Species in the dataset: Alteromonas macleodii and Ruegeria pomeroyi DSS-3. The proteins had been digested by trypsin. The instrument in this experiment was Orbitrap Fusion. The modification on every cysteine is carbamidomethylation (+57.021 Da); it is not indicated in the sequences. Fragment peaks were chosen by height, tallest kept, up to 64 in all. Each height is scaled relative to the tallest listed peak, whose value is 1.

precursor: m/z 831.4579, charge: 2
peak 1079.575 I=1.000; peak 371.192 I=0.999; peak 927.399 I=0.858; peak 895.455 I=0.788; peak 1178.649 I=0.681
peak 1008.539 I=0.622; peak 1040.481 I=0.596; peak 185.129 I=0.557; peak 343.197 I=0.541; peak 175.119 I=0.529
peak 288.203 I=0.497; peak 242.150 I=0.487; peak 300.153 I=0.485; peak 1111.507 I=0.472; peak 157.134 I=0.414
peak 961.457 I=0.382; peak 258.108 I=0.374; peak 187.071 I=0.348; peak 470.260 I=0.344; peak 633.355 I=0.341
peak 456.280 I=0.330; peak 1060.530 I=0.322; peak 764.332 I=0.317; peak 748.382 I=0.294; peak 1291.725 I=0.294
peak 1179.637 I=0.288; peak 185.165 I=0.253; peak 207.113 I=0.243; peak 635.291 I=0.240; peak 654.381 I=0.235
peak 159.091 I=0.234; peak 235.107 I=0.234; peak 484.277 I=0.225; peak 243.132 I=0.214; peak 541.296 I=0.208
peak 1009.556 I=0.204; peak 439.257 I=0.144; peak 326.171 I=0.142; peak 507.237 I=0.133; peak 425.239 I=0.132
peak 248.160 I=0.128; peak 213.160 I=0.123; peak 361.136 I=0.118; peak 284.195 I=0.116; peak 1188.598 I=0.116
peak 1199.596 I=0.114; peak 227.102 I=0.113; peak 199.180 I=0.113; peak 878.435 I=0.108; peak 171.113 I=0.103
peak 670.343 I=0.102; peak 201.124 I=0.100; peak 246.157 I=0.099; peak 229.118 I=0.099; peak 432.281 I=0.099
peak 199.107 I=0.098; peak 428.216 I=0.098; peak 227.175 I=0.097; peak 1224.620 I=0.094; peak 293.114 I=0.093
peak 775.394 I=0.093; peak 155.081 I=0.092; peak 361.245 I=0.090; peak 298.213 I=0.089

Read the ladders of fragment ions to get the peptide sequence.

The precursor at m/z 831.4579, charge 2+, has a neutral mass of 1660.901 Da.

Stepping through the y ions from the C-terminus, beginning from water plus a proton (19.018):
y2 248.160: +229.142 = a gap that could be K + T
y3 361.245: +113.085 = L/I
y4 432.281: +71.036 = A
y6 633.355: +201.074 = a gap that could be N + S
y7 748.382: +115.027 = D
y8 895.455: +147.073 = F
y9 1008.539: +113.084 = L/I
y10 1079.575: +71.036 = A
y11 1178.649: +99.074 = V
y12 1291.725: +113.076 = L/I
What is left from the last y ion to MH+: 370.18 = residues left unassigned

b series, reading in from the N-terminus, initial value a proton (1.007):
b2 185.129: +184.122 = a gap that could be A + L/I
b3 242.150: +57.021 = G
b4 371.192: +129.042 = E
b5 484.277: +113.085 = L/I
b7 654.381: +170.104 = a gap that could be A + V, or G + L/I

So far the sequence reads <184.122>GELVALFD<201.074>AL<229.142>, with masses in place of the unread parts. Any L could be I.

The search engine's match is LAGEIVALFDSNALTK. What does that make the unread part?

LA weighs 184.121, for the gap of 184.122.
SN weighs 201.075, for the gap of 201.074.
TK weighs 229.143, for the gap of 229.142.
Whole peptide: calculated 1660.904 Da, measured 1660.901.

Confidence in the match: almost certain, 99%
Marked peaks:
* 248.160 = y2
* 361.245 = y3
* 432.281 = y4
* 633.355 = y6
* 748.382 = y7
* 895.455 = y8
* 1008.539 = y9
* 1079.575 = y10
* 1178.649 = y11
* 1291.725 = y12
* 185.129 = b2
* 242.150 = b3
* 371.192 = b4
* 484.277 = b5
* 654.381 = b7
* 878.435 = y8-NH3
* 157.134 = a2
* 343.197 = a4
* 456.280 = a5
* 258.108 = internal-AGE
* 284.195 = internal-IVA
* 300.153 = internal-GEI
Likely also present: LLAEDGALASEEALAIYEQTCAR/3 at m/z 832.08, with y1 175.119, b2 227.175, y2 246.157, b3 298.213, y4 507.237, y5 635.291, b7 670.343, y6 764.332, y7 927.399, y8 1040.481